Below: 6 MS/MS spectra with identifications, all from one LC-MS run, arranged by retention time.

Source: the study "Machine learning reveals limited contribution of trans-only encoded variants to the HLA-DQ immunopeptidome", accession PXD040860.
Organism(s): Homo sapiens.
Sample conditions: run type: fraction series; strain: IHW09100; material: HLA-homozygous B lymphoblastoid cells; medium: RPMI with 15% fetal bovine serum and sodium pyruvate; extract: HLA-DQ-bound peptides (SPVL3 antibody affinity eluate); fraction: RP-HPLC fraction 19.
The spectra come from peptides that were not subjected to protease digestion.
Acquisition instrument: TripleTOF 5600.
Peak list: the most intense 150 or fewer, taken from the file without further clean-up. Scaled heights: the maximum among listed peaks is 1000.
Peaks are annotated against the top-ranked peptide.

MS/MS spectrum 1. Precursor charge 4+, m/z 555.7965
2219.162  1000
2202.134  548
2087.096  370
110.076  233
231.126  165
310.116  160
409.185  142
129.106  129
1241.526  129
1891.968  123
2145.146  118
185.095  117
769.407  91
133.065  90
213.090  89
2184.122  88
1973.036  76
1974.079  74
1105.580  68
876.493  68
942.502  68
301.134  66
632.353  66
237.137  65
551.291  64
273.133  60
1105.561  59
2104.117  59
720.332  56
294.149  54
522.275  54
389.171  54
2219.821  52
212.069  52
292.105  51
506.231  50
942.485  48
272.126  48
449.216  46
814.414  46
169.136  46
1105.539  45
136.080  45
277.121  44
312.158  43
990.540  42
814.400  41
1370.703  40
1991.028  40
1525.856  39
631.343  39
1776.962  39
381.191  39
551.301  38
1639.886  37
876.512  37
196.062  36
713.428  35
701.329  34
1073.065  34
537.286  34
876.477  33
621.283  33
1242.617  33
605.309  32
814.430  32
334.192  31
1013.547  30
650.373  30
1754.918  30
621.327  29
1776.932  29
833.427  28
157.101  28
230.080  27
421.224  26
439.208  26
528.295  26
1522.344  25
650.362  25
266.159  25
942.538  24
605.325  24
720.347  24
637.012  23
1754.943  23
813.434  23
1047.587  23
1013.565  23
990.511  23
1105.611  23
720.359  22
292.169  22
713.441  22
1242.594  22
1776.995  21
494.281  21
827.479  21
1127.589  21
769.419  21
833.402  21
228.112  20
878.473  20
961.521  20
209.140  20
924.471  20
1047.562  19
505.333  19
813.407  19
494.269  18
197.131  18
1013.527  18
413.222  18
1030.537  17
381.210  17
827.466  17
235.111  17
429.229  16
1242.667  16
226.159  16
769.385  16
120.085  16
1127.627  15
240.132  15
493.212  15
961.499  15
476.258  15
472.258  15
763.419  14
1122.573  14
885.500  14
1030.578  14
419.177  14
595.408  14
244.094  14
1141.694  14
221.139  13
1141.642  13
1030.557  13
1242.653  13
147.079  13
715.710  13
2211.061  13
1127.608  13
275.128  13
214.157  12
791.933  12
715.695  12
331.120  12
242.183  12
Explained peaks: y2 133.065; y10 1122.573; y17+++ 637.012; b2 213.090; b3 312.158; b4 449.216; b5 506.231; b6 621.283; b7 720.332; b8 833.427; b9 961.521; b11++ 631.343; b11+++ 421.224; b17 1974.079; b19 2145.146; b19++ 1073.065; b19+++ 715.710; y3-NH3 230.080; y7-NH3 701.329; y8-H2O 813.434; y8-NH3 814.400; y9-NH3 942.502; y10-NH3 1105.561; y11-NH3 1242.617; y11-H2O++ 621.327; y12-NH3 1370.703; y14-NH3++ 791.933; y16-NH3 1754.918; y17-NH3 1891.968; y18-NH3 1991.028; y19-H2O 2087.096; b3-H2O 294.149; b9-H2O++ 472.258; a2 185.095; parent-H2O++++ 551.291; GDV internal 272.126; HGD internal 310.116; PVH internal 334.192; VHGD internal 409.185; KHY internal 429.229; PVHGDV internal 605.309; imm. Y 136.080
Suggested sequence: DPVHGDVIKHYKIRSLDNGG
Confidence: near certain, 99%
Mods: none
Bond coverage: 13 of 19
Protein match: Tyrosine-protein kinase Lyn (LYN, P07948)
Location: 173-192

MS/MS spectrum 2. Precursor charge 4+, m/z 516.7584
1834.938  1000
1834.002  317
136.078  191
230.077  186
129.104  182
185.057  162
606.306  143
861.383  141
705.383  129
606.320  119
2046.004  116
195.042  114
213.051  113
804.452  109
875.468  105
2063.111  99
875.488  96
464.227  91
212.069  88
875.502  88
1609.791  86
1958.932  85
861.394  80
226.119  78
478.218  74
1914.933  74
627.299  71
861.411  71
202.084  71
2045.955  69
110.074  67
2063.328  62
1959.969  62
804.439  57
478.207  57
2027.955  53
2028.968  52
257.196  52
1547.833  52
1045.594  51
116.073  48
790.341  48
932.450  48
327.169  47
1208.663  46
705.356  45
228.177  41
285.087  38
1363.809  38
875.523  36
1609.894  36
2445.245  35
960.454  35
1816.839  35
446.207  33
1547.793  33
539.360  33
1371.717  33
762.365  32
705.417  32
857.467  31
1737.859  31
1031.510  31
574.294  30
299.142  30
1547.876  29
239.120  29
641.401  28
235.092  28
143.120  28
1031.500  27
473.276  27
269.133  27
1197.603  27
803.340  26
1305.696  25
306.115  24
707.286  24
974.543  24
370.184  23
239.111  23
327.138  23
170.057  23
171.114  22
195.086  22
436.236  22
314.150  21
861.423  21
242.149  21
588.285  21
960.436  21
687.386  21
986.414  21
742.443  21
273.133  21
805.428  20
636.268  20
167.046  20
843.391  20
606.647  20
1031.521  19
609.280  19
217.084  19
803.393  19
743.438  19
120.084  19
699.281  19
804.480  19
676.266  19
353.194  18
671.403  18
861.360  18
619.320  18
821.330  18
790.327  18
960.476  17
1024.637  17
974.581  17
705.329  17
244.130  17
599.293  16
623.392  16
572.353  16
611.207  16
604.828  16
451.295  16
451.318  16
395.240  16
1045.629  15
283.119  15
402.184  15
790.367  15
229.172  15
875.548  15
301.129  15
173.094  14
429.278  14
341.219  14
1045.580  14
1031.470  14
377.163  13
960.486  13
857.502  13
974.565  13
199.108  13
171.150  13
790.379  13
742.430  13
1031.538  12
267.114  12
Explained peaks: y2 235.092; y4 478.218; y5 606.306; y6 705.383; y6++ 353.194; y7 804.452; y8 875.488; y9 974.543; y10 1045.594; y11 1208.663; y11++ 604.828; y12 1371.717; y14 1609.791; y14++ 805.428; y15 1737.859; y16 1834.938; b2 230.077; b3 327.138; y2-H2O 217.084; y5-H2O 588.285; y6-H2O 687.386; y8-H2O 857.467; b2-H2O 212.069; b2-NH3 213.051; b6-NH3 676.266; a2 202.084; a3 299.142; AV-CO internal 143.120; AV internal 171.114; PQ internal 226.119; TH internal 239.111; AVA internal 242.149; KD internal 244.130; KK internal 257.196; HY-CO internal 273.133; HY internal 301.129; PQT internal 327.169; AVAV internal 341.219; THY internal 402.184; PQTH internal 464.227; KKDT internal 473.276; PQTHY internal 627.299; imm. H 110.074; imm. Y 136.078
Suggested sequence: DNPQTHYYAVAVVKKDTD
Confidence: near certain, 99%
Mods: none
Bond coverage: 13 of 17
Protein match: Serotransferrin (TF, Q29443)
Location: 107-124

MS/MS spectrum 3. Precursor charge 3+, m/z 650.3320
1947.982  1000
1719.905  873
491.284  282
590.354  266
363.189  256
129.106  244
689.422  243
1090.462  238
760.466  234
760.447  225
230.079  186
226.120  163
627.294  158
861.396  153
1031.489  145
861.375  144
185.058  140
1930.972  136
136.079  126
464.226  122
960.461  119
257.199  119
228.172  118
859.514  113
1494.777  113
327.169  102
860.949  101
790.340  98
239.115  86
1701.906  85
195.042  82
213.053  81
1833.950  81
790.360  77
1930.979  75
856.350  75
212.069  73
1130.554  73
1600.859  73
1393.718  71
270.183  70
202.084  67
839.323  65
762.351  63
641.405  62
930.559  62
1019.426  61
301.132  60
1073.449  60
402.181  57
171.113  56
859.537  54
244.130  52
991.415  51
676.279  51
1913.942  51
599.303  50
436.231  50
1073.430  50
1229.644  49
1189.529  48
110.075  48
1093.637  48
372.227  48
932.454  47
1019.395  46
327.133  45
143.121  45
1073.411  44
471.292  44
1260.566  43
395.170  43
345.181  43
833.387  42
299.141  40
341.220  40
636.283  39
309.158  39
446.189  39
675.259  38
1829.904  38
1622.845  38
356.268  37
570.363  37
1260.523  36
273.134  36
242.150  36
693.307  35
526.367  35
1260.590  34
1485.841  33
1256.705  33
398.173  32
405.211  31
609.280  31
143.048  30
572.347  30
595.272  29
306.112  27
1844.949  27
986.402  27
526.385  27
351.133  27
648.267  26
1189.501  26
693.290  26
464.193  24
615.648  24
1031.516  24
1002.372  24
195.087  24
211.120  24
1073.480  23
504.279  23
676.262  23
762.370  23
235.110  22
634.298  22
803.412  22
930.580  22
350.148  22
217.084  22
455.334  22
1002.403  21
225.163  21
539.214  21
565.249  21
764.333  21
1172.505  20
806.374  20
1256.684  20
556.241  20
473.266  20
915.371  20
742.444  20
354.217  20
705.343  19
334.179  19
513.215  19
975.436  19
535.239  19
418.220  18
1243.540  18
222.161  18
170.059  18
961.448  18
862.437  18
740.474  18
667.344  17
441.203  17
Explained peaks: y3 363.189; y4 491.284; y5 590.354; y6 689.422; y7 760.447; y8 859.514; y9 930.559; y10 1093.637; y11 1256.705; y12 1393.718; y13 1494.777; y14 1622.845; y15 1719.905; y16 1833.950; b2 230.079; b3 327.133; b5 556.241; b6 693.307; b7 856.350; b8 1019.426; b9 1090.462; b10 1189.529; b10++ 595.272; b11 1260.566; b16 1829.904; y2-H2O 217.084; y3-H2O 345.181; y4-H2O 473.266; y5-H2O 572.347; y7-H2O 742.444; y7-NH3++ 372.227; y14-NH3++ 803.412; y15-H2O 1701.906; b2-H2O 212.069; b2-NH3 213.053; b5-NH3 539.214; b6-NH3 676.279; b7-NH3 839.323; b8-NH3 1002.403; b9-NH3 1073.430; b10-NH3 1172.505; b11-NH3 1243.540; a2 202.084; a3 299.141; AV-CO internal 143.121; AV internal 171.113; TH-CO internal 211.120; PQ internal 226.120; VK internal 228.172; YA internal 235.110; TH internal 239.115; AVA internal 242.150; KD internal 244.130; KK internal 257.199; VAV internal 270.183; HY-CO internal 273.134; HY internal 301.132; PQT-H2O internal 309.158; PQT internal 327.169; YAV internal 334.179; AVAV internal 341.220; VKK internal 356.268; YYA internal 398.173; THY internal 402.181; YAVA internal 405.211; NPQT internal 441.203; VVKK internal 455.334; HYY internal 464.193; PQTH internal 464.226; VKKD internal 471.292; HYYA internal 535.239; THYY internal 565.249; PQTHY internal 627.294; PQTHYY internal 790.360; imm. Y 136.079
Suggested sequence: DNPQTHYYAVAVVKKDT
Confidence: near certain, 99%
Mods: none
Bond coverage: 15 of 16
Protein match: Serotransferrin (TF, Q29443)
Location: 107-123

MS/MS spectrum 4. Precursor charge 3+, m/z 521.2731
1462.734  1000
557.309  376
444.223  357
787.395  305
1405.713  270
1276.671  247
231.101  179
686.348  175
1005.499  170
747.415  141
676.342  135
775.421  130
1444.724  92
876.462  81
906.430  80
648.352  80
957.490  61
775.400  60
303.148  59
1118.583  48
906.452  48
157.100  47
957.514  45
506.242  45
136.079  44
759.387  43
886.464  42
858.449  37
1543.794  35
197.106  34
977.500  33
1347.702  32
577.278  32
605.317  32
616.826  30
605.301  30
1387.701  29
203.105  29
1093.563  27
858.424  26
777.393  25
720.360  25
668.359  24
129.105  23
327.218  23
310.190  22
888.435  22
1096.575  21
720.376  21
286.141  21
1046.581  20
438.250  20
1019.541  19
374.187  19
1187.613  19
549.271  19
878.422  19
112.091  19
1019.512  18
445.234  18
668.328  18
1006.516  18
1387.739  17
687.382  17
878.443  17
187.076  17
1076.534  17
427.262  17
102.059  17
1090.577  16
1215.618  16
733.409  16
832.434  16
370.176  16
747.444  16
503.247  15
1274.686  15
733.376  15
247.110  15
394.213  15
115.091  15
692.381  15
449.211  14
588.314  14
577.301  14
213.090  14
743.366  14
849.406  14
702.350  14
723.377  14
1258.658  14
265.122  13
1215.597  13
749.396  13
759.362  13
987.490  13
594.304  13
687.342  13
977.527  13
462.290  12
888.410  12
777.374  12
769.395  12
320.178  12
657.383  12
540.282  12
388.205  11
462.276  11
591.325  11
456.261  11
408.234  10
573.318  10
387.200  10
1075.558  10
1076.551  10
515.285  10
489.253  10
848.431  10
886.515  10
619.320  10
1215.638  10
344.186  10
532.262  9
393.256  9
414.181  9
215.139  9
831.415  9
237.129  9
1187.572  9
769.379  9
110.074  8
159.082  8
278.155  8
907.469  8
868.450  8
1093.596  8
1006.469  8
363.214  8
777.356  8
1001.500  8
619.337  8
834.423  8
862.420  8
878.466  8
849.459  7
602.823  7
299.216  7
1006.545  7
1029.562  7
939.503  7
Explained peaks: y2 231.101; y3 387.200; y4 444.223; y5 557.309; y6 686.348; y7 787.395; y7++ 394.213; y8 886.464; y9 957.490; y11 1276.671; y12 1405.713; y13 1462.734; b2 157.100; b3 286.141; b4 449.211; b5 605.301; b5++ 303.148; b6 676.342; b7 775.400; b7++ 388.205; b8 876.462; b9 1005.499; b9++ 503.247; b10 1118.583; b11++ 588.314; y2-H2O 213.090; y3-NH3 370.176; y5-NH3 540.282; y6-H2O 668.328; y7-H2O 769.379; y8-H2O 868.450; y9-H2O 939.503; y10-NH3 1096.575; y11-H2O 1258.658; y12-H2O 1387.701; y13-H2O 1444.724; y13-NH3++ 723.377; b8-H2O 858.449; b9-H2O 987.490; a2 129.105; a6 648.352; a7 747.415; a9 977.500; parent-H2O+++ 515.285; GE internal 187.076; YR internal 320.178; RAV internal 327.218; TEL internal 344.186; ELGR internal 456.261; GEYR internal 506.242; imm. Y 136.079; y4 M+1 445.234; y6 M+1 687.342; b9 M+1 1006.516
Suggested sequence: VGEYRAVTELGRPD
Confidence: near certain, 99%
Mods: none
Bond coverage: 12 of 13
Protein match: HLA class II histocompatibility antigen, DR beta 5 chain (HLA-DRB5, Q30154)
Location: 73-86

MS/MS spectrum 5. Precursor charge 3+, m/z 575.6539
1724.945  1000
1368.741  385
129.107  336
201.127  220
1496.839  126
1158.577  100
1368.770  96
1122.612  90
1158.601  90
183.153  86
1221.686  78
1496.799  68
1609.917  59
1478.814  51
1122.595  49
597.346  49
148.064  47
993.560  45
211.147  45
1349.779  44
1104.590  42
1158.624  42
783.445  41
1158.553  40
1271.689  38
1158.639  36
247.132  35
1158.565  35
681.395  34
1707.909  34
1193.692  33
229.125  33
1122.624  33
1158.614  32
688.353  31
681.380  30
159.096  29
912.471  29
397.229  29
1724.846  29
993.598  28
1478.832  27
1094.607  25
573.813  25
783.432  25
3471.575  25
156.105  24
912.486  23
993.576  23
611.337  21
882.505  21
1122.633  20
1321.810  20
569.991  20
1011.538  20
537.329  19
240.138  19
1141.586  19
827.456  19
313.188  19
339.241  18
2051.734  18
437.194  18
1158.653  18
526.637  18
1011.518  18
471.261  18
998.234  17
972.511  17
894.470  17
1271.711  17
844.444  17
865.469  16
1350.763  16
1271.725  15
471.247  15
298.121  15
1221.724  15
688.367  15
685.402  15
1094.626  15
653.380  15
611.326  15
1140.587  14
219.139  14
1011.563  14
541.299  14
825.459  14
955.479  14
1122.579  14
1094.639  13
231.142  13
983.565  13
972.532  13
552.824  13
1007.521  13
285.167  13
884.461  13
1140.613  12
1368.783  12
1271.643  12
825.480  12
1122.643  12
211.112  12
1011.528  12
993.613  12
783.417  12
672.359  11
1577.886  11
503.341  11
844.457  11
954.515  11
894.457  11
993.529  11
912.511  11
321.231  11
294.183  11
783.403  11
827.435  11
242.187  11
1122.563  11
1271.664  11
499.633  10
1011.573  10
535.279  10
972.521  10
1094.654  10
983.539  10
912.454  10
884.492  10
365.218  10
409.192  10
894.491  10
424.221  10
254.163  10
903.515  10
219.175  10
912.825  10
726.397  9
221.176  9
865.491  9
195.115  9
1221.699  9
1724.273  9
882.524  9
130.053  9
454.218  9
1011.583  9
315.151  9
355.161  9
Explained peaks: y1 148.064; y2 247.132; y6 688.353; y7 844.444; y8 972.511; y9 1158.601; y10 1271.689; y11 1368.741; y12 1496.839; y13 1609.917; b2 229.125; b10 1221.686; b10++ 611.337; b11 1349.779; b12 1478.814; b13 1577.886; y1-H2O 130.053; y7-NH3 827.435; y8-H2O 954.515; y8-NH3 955.479; y9-H2O 1140.587; y9-NH3 1141.586; b2-H2O 211.112; a2 201.127; a10 1193.692; parent-NH3+++ 569.991; parent 1724.945; PSK internal 313.188; IKP internal 339.241; PIW internal 397.229; WQR internal 471.247; PSKEV internal 541.299; PIWQR internal 681.395; imm. W 159.096; b11 M+1 1350.763
Suggested sequence: DIKPIWQRPSKEVE
Confidence: near certain, 99%
Mods: none
Bond coverage: 12 of 13
Protein match: Endoplasmin (HSP90B1, P14625)
Location: 338-351

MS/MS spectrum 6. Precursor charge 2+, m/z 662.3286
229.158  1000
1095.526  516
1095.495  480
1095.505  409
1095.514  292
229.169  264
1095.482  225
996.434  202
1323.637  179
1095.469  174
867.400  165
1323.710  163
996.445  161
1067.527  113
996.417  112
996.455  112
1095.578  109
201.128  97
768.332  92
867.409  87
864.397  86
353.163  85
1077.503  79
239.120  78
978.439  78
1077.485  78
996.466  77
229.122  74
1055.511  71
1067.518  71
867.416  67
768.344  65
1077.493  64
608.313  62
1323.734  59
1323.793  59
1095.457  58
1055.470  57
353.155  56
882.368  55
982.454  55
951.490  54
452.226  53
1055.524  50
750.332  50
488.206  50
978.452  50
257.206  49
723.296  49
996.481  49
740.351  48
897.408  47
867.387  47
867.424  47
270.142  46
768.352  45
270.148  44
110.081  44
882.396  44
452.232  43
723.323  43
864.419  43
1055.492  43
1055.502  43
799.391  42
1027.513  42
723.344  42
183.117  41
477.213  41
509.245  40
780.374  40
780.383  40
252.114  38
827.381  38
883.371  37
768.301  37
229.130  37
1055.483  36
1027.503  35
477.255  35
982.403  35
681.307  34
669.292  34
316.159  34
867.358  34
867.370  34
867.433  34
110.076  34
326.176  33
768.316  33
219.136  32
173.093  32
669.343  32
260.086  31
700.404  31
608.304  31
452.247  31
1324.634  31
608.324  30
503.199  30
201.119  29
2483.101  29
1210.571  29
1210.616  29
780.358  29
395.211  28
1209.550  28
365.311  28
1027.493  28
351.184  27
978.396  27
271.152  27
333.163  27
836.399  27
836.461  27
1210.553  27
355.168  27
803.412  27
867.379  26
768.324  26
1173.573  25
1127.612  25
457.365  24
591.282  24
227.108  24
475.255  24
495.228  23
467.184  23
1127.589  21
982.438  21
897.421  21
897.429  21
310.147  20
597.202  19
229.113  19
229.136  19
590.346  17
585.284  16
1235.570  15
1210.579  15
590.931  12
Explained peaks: y2 229.158; y8 836.461; y9 951.490; y11 1095.526; y12 1210.571; b2 229.122; b3 316.159; b5 488.206; b9 882.396; b10 996.434; b11 1095.505; y11-H2O 1077.503; b4-H2O 355.168; b9-H2O 864.397; b10-H2O 978.439; b11-H2O 1077.493; a2 201.119; a11 1067.518; DSG internal 260.086; HNV internal 351.184; THN internal 353.155; VTHN internal 452.226
Suggested sequence: LDSGDGVTHNVPI
Confidence: near certain, 99%
Mods: none
Bond coverage: 8 of 12